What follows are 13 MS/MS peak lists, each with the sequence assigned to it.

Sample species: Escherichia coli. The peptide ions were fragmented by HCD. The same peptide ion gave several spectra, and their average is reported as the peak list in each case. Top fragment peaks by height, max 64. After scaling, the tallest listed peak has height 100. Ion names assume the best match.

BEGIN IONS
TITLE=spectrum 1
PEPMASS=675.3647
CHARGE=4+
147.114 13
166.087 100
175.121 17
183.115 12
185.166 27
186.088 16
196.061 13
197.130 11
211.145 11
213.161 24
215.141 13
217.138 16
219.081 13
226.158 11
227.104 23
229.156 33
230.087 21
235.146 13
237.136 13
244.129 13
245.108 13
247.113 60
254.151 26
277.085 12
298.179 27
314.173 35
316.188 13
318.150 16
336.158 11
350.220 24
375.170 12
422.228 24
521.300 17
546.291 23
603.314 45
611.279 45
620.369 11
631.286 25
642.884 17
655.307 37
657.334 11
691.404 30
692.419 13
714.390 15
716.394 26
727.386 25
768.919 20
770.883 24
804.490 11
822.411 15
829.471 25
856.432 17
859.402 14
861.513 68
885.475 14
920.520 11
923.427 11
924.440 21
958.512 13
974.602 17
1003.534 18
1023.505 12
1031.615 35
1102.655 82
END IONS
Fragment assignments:
147.11	y1 +K
546.29	y6
603.31	y7 +G
716.39	y8 +I
829.47	y9 +L
920.52	y19^2
657.33	b6
859.40	b8 +SN[Deamidated]
822.41	b16^2
166.09	y4-NH3^2
620.37	y13-NH3^2
ID: LRNGDTSN[Deamidated]GVELGKSNILLIGPTGSGK (high, 85%) / other (very low, 15%)
Monoisotopic mass: 2697.4297 Da | Explained intensity: 20% | Bond coverage: 8 of 26 | From protein: ATP-dependent Clp protease ATP-binding subunit ClpX (clpX, P0A6H1) | Protein's organism: Escherichia coli

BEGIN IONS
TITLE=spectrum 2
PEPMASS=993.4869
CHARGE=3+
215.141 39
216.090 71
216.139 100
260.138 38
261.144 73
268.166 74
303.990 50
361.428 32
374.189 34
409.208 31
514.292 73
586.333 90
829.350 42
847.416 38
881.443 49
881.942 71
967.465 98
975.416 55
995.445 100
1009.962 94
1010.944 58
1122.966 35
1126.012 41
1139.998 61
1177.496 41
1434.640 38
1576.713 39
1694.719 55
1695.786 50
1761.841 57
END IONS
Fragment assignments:
261.14	y2 +LE
260.14	b2 +MK
374.19	b3 +N
586.33	b5 +IV
1761.84	b15
881.44	b15^2
1009.96	b17^2 +PC[Carbamidomethyl]
1140.00	b19^2 +PY
514.29	y5-H2O
268.17	internal PAV
881.94	b15^2 13C
ID: MKNIVPDYRLDMVGEPC[Carbamidomethyl]PYPAVATLE (high, 90%)
Monoisotopic mass: 2977.4388 Da | Explained intensity: 41% | Bond coverage: 7 of 25 | From protein: Putative sulfur carrier protein YedF (yedF, P0AA31) | Protein's organism: Escherichia coli

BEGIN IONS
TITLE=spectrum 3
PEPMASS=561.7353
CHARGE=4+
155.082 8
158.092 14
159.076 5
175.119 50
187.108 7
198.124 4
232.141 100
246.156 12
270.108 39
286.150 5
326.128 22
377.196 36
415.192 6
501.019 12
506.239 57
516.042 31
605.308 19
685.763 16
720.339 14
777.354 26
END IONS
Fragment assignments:
175.12	y1 +R
246.16	y2 +A
377.20	y3 +M
506.24	y4 +E
605.31	y5 +V
720.34	y6 +D
777.35	y7 +G
326.13	b3 +MGH
685.76	b13^2
158.09	y1-NH3
155.08	internal PG
270.11	internal PGD
ID: MGHYDNGEHGSNAPGDVEMAR (high, 90%)
Monoisotopic mass: 2242.9120 Da | Explained intensity: 65% | Bond coverage: 9 of 20 | From protein: Protein UshA (ushA, P07024) | Protein's organism: Escherichia coli

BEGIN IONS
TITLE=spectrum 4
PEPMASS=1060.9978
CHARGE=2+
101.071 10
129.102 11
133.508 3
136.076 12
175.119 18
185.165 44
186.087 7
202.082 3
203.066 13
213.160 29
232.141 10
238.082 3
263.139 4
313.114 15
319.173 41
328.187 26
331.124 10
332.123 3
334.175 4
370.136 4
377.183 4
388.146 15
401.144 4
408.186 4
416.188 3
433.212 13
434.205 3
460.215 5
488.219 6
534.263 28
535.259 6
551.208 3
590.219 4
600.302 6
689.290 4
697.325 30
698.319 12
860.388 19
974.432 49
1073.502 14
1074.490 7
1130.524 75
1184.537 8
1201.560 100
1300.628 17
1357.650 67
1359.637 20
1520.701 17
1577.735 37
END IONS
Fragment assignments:
175.12	y1 +R
232.14	y2 +G
319.17	y3 +S
433.21	y4 +N
534.26	y5 +T
697.33	y6 +Y
860.39	y7 +Y
974.43	y8 +N
1073.50	y9 +V
1130.52	y10 +G
1201.56	y11 +A
1300.63	y12 +V
1357.65	y13 +G
1520.70	y14 +Y
1577.74	y15 +G
213.16	b2 +LV
328.19	b3 +D
416.19	y4-NH3
1184.54	y11-NH3
185.17	a2
202.08	internal NS
203.07	internal DS
377.18	internal VNY
434.21	internal GVNY
136.08	immonium Y
535.26	y5 13C
698.32	y6 13C
1074.49	y9 13C
ID: LVDSQ[Deamidated]GYGVAGVNYYTNSGR (very high, 99%)
Monoisotopic mass: 2119.9811 Da | Explained intensity: 83% | Bond coverage: 17 of 19 | From protein: Putative lipoprotein AcfD homolog (yghJ, P0CK95) | Protein's organism: Escherichia coli

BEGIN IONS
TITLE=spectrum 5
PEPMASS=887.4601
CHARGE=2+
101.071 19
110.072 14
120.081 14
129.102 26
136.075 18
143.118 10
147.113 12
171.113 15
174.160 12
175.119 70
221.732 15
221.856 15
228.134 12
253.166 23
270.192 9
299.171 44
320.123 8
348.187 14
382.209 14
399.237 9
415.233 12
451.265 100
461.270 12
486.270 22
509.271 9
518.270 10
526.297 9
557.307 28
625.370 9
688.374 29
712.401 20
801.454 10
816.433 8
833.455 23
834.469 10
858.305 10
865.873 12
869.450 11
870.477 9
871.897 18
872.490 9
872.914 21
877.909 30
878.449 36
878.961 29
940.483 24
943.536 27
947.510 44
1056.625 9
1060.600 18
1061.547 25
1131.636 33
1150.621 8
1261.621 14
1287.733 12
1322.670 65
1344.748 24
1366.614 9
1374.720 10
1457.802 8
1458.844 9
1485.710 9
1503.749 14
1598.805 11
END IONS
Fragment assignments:
175.12	y1 +R
451.27	y3 +YL
833.46	y7
947.51	y8 +N
270.19	b2 +LR
399.24	b3 +E
712.40	b6 +LAE
816.43	y7-NH3
253.17	b2-NH3
382.21	b3-NH3
878.45	p-H2O^2
878.96	p-NH3^2
136.08	immonium Y
834.47	y7 13C
ID: LRELAEN[Deamidated]NPLGDYLR (high, 90%) / LRELAENN[Deamidated]PLGDYLR (very low, 5%)
Monoisotopic mass: 1772.9057 Da | Explained intensity: 34% | Bond coverage: 7 of 14 | From protein: Protein FdhE (fdhE, P13024) | Protein's organism: Escherichia coli

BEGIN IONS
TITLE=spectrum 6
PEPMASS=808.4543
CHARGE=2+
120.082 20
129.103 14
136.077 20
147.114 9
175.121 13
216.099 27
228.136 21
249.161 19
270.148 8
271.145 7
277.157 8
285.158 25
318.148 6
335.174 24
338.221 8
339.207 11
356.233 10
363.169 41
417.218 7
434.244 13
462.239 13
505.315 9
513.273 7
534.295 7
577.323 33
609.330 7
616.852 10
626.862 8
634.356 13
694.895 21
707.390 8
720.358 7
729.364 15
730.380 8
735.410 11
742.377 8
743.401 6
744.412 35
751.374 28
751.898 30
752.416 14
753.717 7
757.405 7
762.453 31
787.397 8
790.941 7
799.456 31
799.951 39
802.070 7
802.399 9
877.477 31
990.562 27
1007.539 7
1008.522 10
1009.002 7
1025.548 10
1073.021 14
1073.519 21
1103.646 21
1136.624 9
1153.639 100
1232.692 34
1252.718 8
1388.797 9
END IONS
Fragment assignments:
147.11	y1 +K
505.32	y4 +TTR
634.36	y5 +E
762.45	y6 +K
877.48	y7 +D
990.56	y8 +L
1103.65	y9 +L
1232.69	y10 +E
616.85	y10^2
1388.80	y12 +GV
694.90	y12^2
228.14	b2 +LN
285.16	b3 +G
513.27	b5 +VE
735.41	b13^2
129.10	y1-H2O
743.40	y13-NH3^2
609.33	b6-NH3
799.46	p-H2O^2
799.95	p-NH3^2
271.15	internal NGV
ID: LNGVELLDKETTRK (very high, 99%)
Monoisotopic mass: 1614.8941 Da | Explained intensity: 36% | Bond coverage: 10 of 13 | From protein: LPS-assembly lipoprotein LptE (lptE, P0ADC1) | Protein's organism: Escherichia coli

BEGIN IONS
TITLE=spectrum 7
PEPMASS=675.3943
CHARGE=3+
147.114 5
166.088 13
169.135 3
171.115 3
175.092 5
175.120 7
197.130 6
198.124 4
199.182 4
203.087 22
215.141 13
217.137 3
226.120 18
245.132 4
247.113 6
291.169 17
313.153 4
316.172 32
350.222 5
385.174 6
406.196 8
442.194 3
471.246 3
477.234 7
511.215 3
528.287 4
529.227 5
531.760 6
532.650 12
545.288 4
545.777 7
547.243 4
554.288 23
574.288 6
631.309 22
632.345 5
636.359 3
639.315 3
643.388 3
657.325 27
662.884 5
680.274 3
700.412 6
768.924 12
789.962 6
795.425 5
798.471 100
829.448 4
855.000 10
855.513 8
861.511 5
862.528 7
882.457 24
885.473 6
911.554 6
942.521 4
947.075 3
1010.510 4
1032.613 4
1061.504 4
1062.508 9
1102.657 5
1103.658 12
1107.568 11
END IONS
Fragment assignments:
175.12	y1 +R
636.36	y11^2
700.41	y12^2 +K
798.47	y14^2 +PV
911.55	y16^2 +LI
947.08	y17^2 +A
203.09	b2 +MA
316.17	b3 +L
789.96	y14-NH3^2
175.09	a2
ID: MALIPVKNVATEREALLR (high, 90%)
Monoisotopic mass: 2023.1612 Da | Explained intensity: 32% | Bond coverage: 7 of 17 | From protein: Lipoyl synthase (lipA, P60716) | Protein's organism: Escherichia coli

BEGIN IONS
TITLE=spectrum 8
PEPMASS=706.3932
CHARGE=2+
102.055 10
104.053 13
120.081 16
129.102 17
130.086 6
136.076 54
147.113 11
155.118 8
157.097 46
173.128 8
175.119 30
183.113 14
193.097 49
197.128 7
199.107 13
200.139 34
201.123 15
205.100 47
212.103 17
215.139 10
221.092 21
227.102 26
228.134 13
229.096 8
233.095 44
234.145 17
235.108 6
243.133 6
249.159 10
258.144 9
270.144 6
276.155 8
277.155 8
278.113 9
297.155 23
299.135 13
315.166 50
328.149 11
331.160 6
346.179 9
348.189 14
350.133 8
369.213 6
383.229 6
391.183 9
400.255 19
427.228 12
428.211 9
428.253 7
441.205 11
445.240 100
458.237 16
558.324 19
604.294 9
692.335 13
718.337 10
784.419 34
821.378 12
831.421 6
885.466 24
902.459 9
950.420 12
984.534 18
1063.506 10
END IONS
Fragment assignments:
147.11	y1 +K
234.15	y2 +S
348.19	y3 +N
445.24	y4 +P
558.32	y5 +L
784.42	y7 +PE
885.47	y8 +T
984.53	y9 +V
201.12	b2 +LS
315.17	b3 +N
428.25	b4 +I
129.10	y1-H2O
130.09	y1-NH3
331.16	y3-NH3
427.23	y4-H2O
428.21	y4-NH3
183.11	b2-H2O
297.16	b3-H2O
173.13	a2
400.26	a4
299.14	internal PNS
328.15	internal TPE
102.06	immonium E
ID: LSNIVTPELPNSK (very high, 99%)
Monoisotopic mass: 1410.7718 Da | Explained intensity: 41% | Bond coverage: 10 of 12

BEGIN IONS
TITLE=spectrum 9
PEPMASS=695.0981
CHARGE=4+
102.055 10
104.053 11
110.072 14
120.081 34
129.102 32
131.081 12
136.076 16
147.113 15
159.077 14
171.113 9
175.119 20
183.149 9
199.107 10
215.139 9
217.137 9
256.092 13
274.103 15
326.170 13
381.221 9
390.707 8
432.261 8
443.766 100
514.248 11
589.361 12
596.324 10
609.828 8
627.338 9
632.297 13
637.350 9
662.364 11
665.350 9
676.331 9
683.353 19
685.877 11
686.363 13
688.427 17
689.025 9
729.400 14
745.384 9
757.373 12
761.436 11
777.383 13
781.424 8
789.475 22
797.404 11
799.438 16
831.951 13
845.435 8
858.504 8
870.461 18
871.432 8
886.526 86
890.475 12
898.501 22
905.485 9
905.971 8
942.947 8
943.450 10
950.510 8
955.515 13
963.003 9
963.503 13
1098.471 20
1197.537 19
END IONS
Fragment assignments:
175.12	y1 +R
662.36	y5
761.44	y6 +V
381.22	y6^2
890.48	y7 +E
609.83	y10^2 +SQL
797.40	y13^2 +DM[Oxidation]L
942.95	y16^2 +GSM[Oxidation]
596.32	b5
683.35	b6 +S
390.71	b7^2 +P
950.51	b9 +LG
665.35	b6-H2O
217.14	a2
102.06	immonium E
104.05	immonium M
110.07	immonium H
943.45	y16^2 13C
ID: MITHISPLGSM[Oxidation]DM[Oxidation]LSQLEVDMLKR (high, 90%)
Monoisotopic mass: 2776.3632 Da | Explained intensity: 20% | Bond coverage: 11 of 23 | From protein: Pyrimidine/purine nucleotide 5'-monophosphate nucleosidase (ppnN, P0ADR8) | Protein's organism: Escherichia coli

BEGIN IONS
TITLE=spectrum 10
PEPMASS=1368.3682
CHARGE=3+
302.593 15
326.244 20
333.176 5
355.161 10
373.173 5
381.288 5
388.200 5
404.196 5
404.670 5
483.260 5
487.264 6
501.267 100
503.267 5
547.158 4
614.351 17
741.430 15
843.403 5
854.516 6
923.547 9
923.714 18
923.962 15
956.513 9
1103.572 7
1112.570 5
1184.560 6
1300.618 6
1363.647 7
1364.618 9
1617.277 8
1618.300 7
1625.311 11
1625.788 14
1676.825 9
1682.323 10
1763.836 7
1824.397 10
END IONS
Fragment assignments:
333.18	y3 +ADK
501.27	y5 +PA
614.35	y6 +I
956.51	y9 +DQV
1103.57	y10 +F
1363.65	y12 +EM
1676.83	y15 +DVV
1625.31	y30^2
326.24	b3 +LLV
741.43	b8
854.52	b9 +I
483.26	y5-H2O
355.16	internal PAAD
1625.79	y30^2 13C
ID: LLVMGGGIIGLEM[Oxidation]GTVYHALGSQIDVVEMFDQVIPAADK (high, 85%) / other (very low, 15%)
Monoisotopic mass: 4102.0829 Da | Explained intensity: 58% | Bond coverage: 10 of 38 | From protein: Dihydrolipoyl dehydrogenase (lpdA, P0A9P0) | Protein's organism: Escherichia coli

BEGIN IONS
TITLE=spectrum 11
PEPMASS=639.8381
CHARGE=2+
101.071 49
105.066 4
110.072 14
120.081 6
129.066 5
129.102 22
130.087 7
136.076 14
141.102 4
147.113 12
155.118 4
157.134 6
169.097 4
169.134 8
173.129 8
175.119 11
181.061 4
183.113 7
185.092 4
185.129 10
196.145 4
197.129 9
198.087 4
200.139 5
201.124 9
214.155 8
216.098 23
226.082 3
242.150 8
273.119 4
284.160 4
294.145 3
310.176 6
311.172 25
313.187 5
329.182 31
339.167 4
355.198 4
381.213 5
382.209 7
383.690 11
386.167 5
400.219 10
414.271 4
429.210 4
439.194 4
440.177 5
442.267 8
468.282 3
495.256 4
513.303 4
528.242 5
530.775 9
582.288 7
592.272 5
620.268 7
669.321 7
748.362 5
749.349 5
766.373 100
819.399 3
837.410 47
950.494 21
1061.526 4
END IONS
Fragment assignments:
147.11	y1 +K
310.18	y2 +Y
381.21	y3 +A
495.26	y4 +N
582.29	y5 +S
669.32	y6 +S
766.37	y7 +P
383.69	y7^2
837.41	y8 +A
950.49	y9 +L
201.12	b2 +LS
329.18	b3 +Q
442.27	b4 +L
513.30	b5 +A
129.10	y1-H2O
130.09	y1-NH3
748.36	y7-H2O
749.35	y7-NH3
819.40	y8-H2O
1061.53	y10-NH3
530.78	y10-H2O^2
183.11	b2-H2O
311.17	b3-H2O
173.13	a2
414.27	a4
141.10	internal AP-CO
157.13	internal LA-CO
169.10	internal AP
185.09	internal PS
185.13	internal LA
198.09	internal SQ-H2O
214.16	internal QL-CO
216.10	internal SQ
242.15	internal QL
273.12	internal SNA
313.19	internal QLA
386.17	internal PSSN
400.22	internal SQLA
620.27	internal PSSNAY
101.07	immonium Q
136.08	immonium Y
ID: LSQLAPSSNAYK (very high, 99%)
Monoisotopic mass: 1277.6616 Da | Explained intensity: 81% | Bond coverage: 10 of 11 | From protein: Cellulose synthase operon protein C (bcsC, P37650) | Protein's organism: Escherichia coli

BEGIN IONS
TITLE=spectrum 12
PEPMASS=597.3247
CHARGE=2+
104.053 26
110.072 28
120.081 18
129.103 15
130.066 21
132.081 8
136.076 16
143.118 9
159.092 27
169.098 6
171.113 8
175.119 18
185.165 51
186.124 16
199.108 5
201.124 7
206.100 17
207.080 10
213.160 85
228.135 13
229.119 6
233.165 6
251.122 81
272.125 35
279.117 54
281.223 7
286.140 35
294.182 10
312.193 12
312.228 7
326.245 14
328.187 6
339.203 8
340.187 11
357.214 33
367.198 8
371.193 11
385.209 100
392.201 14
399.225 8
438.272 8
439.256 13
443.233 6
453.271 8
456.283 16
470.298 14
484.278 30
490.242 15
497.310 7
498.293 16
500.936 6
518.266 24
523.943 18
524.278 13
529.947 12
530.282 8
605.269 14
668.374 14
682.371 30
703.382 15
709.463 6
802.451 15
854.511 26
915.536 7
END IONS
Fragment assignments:
207.08	y2 +MG
518.27	y5 +PTI
703.38	y7 +GK
802.45	y8 +V
915.54	y9 +I
279.12	b2 +MF
392.20	b3 +I
530.28	b5-H2O
251.12	a2
294.18	internal PTI-H2O
312.19	internal PTI
443.23	internal PTIM
104.05	immonium M
120.08	immonium F
ID: MFIVGKPTIMG (very high, 99%)
Monoisotopic mass: 1192.6348 Da | Explained intensity: 25% | Bond coverage: 5 of 10 | From protein: Methionine aminopeptidase (map, P0AE18) | Protein's organism: Escherichia coli

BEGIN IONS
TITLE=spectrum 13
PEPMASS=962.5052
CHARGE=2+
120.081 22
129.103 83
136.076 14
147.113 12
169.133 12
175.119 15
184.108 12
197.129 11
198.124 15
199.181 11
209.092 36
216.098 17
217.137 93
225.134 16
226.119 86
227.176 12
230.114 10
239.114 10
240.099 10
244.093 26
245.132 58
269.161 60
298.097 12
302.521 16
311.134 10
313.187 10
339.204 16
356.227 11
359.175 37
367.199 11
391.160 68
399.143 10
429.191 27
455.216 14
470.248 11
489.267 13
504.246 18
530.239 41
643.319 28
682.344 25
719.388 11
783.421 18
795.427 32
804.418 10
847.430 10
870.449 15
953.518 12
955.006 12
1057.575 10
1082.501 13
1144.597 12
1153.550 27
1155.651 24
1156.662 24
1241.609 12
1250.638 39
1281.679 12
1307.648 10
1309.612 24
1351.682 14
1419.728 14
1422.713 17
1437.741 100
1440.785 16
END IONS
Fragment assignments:
269.16	y2 +HL
429.19	y3 +C[Carbamidomethyl]
530.24	y4 +T
643.32	y5 +I
870.45	y7 +NI
1241.61	y10 +EEL
1437.74	y12 +PV
783.42	y13^2 +K
245.13	b2 +ML
359.18	b3 +N
1281.68	b11
1419.73	y12-H2O
470.25	b4-NH3
217.14	a2
356.23	internal LNK
399.14	internal TC[Carbamidomethyl]H
455.22	internal PVEE
682.34	internal PVEELN
ID: MLNKPVEELNIITC[Carbamidomethyl]HL (very high, 99%)
Monoisotopic mass: 1922.9958 Da | Explained intensity: 39% | Bond coverage: 9 of 15 | From protein: Acetate kinase (ackA, P0A6A3) | Protein's organism: Escherichia coli